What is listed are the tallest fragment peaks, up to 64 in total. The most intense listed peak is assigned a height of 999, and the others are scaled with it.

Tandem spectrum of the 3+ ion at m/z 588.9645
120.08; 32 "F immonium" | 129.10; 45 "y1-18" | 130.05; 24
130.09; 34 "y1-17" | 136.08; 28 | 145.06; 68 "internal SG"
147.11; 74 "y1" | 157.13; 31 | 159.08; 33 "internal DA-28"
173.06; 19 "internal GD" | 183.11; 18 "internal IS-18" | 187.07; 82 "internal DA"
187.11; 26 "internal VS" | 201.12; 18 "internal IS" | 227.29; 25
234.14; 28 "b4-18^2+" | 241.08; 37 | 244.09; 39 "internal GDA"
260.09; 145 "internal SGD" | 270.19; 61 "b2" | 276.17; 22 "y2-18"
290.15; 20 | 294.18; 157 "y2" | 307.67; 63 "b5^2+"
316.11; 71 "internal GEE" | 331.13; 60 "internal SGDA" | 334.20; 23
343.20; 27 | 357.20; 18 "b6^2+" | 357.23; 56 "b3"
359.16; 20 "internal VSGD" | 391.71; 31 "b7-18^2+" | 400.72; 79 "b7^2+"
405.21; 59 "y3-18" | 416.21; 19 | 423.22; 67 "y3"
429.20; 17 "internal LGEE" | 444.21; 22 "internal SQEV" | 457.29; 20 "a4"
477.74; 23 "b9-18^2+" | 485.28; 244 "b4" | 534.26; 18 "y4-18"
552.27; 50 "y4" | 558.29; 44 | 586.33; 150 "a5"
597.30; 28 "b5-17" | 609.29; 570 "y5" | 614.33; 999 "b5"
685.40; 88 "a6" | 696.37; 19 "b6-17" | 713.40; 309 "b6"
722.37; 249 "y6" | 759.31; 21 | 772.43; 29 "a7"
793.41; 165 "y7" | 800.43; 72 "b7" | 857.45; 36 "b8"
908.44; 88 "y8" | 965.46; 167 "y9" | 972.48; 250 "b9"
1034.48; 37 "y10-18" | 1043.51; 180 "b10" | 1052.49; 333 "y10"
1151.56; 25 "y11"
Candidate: RISQEVSGDALGEEFK
How sure: tentative, 50%
Alternative assignments: RLSQEVSGDALGEEFK, tentative, 50%
Leucine and isoleucine cannot be told apart here.
Observed mass: 1763.872 Da

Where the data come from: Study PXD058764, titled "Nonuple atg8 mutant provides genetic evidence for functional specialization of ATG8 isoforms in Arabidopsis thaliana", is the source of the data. This one is from Arabidopsis thaliana. The sample: strain: Col-0; material: seedlings, 7-day-old; extract: streptavidin pull-down of biotinylated proteins, on-bead trypsin digest. The enzyme used for digestion was trypsin. Fragmentation was carried out by HCD, with Orbitrap Exploris 480 as the instrument.